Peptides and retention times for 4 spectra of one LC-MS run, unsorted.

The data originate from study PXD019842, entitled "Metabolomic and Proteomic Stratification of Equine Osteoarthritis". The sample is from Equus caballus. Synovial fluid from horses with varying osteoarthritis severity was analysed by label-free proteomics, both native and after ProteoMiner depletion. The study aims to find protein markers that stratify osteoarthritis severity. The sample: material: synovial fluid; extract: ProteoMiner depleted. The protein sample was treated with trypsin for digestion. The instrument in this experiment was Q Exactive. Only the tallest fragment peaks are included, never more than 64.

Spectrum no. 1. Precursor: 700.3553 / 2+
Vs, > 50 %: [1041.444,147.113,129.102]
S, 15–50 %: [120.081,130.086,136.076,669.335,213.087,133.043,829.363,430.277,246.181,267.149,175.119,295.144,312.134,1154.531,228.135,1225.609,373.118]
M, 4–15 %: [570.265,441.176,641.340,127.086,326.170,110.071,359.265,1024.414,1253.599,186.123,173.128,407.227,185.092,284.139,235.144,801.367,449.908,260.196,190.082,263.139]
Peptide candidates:
  RYSYVC[Carbamidomethyl]PDLVK	0.99
Marked peaks: 129.102: y1-18; 130.086: y1-17; 133.043: imm C(cam); 136.076: imm Y; 147.113: y1; 185.092: int(PD-28); 213.087: int(PD); 235.144: int(YV-28); 246.181: y2; 263.139: int(YV); 326.170: int(PDL); 359.265: y3; 373.118: int(C[Carbamidomethyl]PD); 570.265: b4; 641.340: a5; 669.335: b5; 801.367: a6; 829.363: b6; 1024.414: b8-17; 1041.444: b8; 1154.531: b9; 1225.609: a10; 1253.599: b10
RT (min): 47.6

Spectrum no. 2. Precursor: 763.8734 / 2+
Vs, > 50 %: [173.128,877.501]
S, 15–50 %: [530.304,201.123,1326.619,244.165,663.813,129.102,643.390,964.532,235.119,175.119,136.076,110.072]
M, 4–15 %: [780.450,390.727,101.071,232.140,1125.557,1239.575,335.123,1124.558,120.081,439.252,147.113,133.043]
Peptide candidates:
  TVSDC[Carbamidomethyl]SPHIANIGR	0.99
Marked peaks: 110.072: imm H; 133.043: imm C(cam); 173.128: a2; 175.119: y1; 201.123: b2; 232.140: y2; 235.119: int(PH); 390.727: y7(2+); 439.252: y8(2+); 530.304: y5; 643.390: y6; 663.813: y12(2+); 780.450: y7; 877.501: y8; 964.532: y9; 1124.558: y10; 1125.557: y10 M+1; 1326.619: y12
RT (min): 39.2

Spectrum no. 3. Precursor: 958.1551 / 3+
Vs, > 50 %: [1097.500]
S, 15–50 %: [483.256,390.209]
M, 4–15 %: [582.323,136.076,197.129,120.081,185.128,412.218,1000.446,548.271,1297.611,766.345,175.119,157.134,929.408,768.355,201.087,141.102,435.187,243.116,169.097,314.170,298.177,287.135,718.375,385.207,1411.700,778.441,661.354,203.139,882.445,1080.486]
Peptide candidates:
  IAEAYLGYPVTNAVITVPAYFNDSQR	0.99
Marked peaks: 120.081: imm F; 136.076: imm Y; 141.102: int(PA-28); 157.134: a2; 169.097: int(PA); 175.119: y1; 185.128: b2; 197.129: int(PV); 201.087: int(AE); 287.135: int(TNA); 298.177: int(PVT); 314.170: b3; 385.207: b4; 390.209: y3; 412.218: int(PVTN); 435.187: int(AEAY); 483.256: int(PVTNA); 548.271: b5; 582.323: int(PVTNAV); 661.354: b6; 718.375: b7; 766.345: y6; 929.408: y7; 1000.446: y8; 1097.500: y9; 1297.611: y11
RT (min): 75.3

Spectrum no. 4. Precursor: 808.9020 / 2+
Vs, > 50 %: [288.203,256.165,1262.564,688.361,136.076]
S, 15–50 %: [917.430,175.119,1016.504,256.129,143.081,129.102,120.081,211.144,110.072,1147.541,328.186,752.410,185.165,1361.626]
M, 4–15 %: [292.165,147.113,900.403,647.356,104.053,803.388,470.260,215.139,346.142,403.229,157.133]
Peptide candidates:
  AALVDMVNDGVEDLR	0.99
Marked peaks: 104.053: imm M; 143.081: b2; 175.119: y1; 256.165: b3; 288.203: y2; 328.186: int(LVD); 346.142: int(VDM); 403.229: y3; 470.260: b5; 688.361: y6; 803.388: y7; 900.403: y8-17; 917.430: y8; 1016.504: y9; 1147.541: y10; 1262.564: y11; 1361.626: y12
RT (min): 63.7